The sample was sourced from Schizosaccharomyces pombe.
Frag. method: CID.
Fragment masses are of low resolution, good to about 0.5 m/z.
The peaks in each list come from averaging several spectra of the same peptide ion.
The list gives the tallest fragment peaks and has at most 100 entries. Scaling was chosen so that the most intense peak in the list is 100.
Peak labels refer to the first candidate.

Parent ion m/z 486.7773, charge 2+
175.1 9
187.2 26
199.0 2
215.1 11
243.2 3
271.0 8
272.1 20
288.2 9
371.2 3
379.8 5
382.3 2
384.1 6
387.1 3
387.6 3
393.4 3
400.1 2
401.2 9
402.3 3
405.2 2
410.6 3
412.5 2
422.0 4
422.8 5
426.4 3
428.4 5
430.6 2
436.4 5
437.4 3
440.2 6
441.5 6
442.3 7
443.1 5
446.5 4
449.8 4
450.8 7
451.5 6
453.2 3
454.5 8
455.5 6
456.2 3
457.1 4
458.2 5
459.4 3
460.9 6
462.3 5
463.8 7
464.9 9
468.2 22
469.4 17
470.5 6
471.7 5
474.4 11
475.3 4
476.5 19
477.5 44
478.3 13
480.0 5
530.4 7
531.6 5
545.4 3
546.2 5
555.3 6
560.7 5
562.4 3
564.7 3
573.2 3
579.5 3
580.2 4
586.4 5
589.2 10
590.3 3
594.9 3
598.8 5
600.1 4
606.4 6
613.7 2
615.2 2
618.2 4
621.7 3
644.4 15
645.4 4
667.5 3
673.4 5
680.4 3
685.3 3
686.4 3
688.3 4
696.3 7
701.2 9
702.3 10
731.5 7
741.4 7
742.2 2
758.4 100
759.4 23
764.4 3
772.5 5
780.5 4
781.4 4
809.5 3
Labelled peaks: y1 (175.1), a2 (187.2), b2 (215.1), y2 (288.2), y3 (401.2), y3 iso1 (402.3), parent-H2O²⁺ (477.5), y4 (530.4), y5 (644.4), y5 iso1 (645.4), b6 (685.3), y6-NH3 (741.4), y6 (758.4), y6 iso1 (759.4)
Sequence: TLNNELLR (confidence 0.99)
Mods: none; Chemical formula: C41H73N13O14; Cleavages seen: 6 of 7; Taxon: Schizosaccharomyces pombe